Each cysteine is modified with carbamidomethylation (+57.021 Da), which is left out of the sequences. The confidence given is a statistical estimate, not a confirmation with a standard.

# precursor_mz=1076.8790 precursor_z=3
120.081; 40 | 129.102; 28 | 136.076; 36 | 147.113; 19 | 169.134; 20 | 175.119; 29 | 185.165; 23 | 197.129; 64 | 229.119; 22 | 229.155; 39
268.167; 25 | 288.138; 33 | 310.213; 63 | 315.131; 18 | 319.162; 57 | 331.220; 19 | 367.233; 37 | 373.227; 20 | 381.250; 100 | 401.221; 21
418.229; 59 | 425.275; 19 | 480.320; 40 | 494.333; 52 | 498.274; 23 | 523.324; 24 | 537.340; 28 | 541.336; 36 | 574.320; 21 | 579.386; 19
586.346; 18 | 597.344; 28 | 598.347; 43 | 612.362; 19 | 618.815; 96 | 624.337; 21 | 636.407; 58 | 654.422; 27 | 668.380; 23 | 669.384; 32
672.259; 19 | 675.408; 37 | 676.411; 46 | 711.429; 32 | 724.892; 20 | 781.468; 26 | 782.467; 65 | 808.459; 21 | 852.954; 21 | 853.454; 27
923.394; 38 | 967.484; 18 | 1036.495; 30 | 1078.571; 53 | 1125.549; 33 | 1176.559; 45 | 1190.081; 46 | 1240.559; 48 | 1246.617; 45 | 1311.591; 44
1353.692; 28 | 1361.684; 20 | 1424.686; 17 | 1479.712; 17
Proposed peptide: LVPGLVQEALDAGNAAGDILAGM[+15.9949]IDSM[+15.9949]GVVGDK - 90%
PTMs: oxidation on M23 and oxidation on M27
Theoretical neutral mass: 3227.6054 Da
Mass error: +3.0 ppm
Bonds covered: 12 of 32
Peaks accounted for: 129.10: y1-H2O, 147.11: y1, 185.17: a2, 268.17: int PGL, 310.21: b3, 315.13: int AAGD, 319.16: y3, 367.23: b4, 418.23: y4, 480.32: b5, 574.32: y6, 579.39: b6, 624.34: int PGLVQE, 1036.50: y10, 1176.56: y12-CH4SO, 1240.56: y12, 1311.59: y13, 1424.69: y14

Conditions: The digesting enzyme was trypsin. Instrument: Orbitrap Exploris 480, HCD.